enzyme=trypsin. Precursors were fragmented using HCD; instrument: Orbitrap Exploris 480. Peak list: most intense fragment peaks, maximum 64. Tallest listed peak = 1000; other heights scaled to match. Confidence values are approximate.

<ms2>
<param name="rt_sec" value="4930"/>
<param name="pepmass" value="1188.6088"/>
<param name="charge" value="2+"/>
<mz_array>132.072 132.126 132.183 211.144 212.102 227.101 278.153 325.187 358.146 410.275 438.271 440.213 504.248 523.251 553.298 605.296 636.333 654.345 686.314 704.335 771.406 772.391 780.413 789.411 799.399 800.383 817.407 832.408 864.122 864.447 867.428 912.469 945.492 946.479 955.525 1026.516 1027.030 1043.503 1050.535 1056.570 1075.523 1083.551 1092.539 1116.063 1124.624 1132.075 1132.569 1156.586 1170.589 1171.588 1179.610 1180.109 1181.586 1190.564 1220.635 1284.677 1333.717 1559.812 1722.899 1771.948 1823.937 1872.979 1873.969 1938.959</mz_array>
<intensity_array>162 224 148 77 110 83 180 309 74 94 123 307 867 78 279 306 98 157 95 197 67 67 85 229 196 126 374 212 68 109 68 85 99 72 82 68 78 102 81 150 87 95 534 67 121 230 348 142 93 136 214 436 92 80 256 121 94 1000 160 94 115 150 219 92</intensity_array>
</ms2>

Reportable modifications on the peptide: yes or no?
Nope.

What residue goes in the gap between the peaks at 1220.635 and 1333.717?
Between the peaks lies a gap of 113.082, matching leucine or isoleucine (L/I), for which the residue mass is 113.084.

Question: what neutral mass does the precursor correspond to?
Neutral mass = 2 × (m/z − 1.00728) = 2375.203 Da.

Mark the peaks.
278.153 is y2, 504.248 is y4, 605.296 is y5, 867.428 is y7, 1092.539 is y9, 1220.635 is y10, 1333.717 is y11, 1559.812 is y13, 780.413 is y13^2, 1823.937 is y15, 912.469 is y15^2, 1938.959 is y16, 1026.516 is y17^2, 1083.551 is y18^2, 1132.075 is y19^2, 211.144 is b2, 325.187 is b3, 438.271 is b4, 553.298 is b5, 654.345 is b6, 817.407 is b7, 1043.503 is b9, 1156.586 is b10, 1284.677 is b11, 1872.979 is b16, 771.406 is y13-H2O^2, 636.333 is b6-H2O, 799.399 is b7-H2O, 800.383 is b7-NH3, 410.275 is a4, 789.411 is a7, 1179.610 is prec-H2O^2, 212.102 is int(PN), 227.101 is int(PE), 440.213 is int(PNLD), 1132.569 is y19^2 isotope, 1180.109 is prec-H2O^2 isotope, 1873.969 is b16 isotope

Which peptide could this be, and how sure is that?
LPNLDTYPEIKPQYVTPEMK [99%]

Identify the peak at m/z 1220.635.
The m/z 1220.635 peak is y10, meaning the last 10 residues (KPQYVTPEMK), charge 1+.

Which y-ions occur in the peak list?
y2, y4, y5, y7, y9, y10, y11, y13, y15, y16, y17, y18 and y19.

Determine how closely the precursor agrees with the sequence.
We calculate m/z 1188.6114, so the error is -2.2 ppm.